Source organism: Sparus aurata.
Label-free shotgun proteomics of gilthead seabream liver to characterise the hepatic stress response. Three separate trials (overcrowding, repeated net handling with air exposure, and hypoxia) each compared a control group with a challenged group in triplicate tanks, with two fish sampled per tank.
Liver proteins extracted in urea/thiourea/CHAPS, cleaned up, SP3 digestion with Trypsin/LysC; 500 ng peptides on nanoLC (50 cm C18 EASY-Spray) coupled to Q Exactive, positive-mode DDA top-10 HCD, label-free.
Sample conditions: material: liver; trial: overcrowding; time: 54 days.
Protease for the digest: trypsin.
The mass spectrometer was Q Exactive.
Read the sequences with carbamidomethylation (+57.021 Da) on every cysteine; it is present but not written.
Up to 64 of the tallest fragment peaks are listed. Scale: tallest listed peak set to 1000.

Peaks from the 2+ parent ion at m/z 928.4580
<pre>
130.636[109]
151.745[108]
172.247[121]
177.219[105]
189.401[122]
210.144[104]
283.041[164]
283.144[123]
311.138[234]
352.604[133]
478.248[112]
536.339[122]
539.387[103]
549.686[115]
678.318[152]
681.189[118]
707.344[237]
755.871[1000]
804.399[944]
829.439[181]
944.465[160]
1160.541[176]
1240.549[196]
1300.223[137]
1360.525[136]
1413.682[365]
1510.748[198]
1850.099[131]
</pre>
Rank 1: FTPPPGVSEDDLDLTPR
Match confidence: highly likely
Modifications: none
Theoretical neutral mass: 1854.9000 Da
Precursor mass error: +0.8 ppm
Share of listed intensity explained: 55%
Fragment ions:
<pre>
130.636[109] unknown
151.745[108] unknown
172.247[121] unknown
177.219[105] unknown
189.401[122] unknown
210.144[104] unknown
283.041[164] unknown
283.144[123] unknown
311.138[234] unknown
352.604[133] unknown
478.248[112] unknown
536.339[122] unknown
539.387[103] unknown
549.686[115] unknown
678.318[152] unknown
681.189[118] unknown
707.344[237] y13²⁺
755.871[1000] y14²⁺
804.399[944] y15²⁺
829.439[181] y7
944.465[160] y8
1160.541[176] y10
1240.549[196] unknown
1300.223[137] unknown
1360.525[136] unknown
1413.682[365] y13
1510.748[198] y14
1850.099[131] unknown
</pre>